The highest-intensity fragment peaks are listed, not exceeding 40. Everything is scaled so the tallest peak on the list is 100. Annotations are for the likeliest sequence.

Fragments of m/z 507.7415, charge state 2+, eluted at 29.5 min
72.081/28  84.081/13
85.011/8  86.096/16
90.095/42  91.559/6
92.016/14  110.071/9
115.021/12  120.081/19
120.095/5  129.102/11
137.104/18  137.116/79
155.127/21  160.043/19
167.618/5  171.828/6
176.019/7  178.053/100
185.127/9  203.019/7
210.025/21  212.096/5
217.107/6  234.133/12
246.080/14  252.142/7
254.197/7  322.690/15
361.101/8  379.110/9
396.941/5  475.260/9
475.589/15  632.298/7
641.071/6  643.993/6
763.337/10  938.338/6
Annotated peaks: imm(V) 72.081, y1-H2O 137.116, y1 155.127, b2-H2O 234.133, b2 252.142, y2 254.197, y5 632.298, y6 763.337
Candidates: {"DK[Label:13C(6)15N(2)]MC[Carbamidomethyl]SMVK[Label:13C(6)15N(2)]": "75%"}

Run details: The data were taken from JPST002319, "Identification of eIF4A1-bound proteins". The sample was taken from Homo sapiens. Protease used: trypsin. Acquisition instrument: Q Exactive.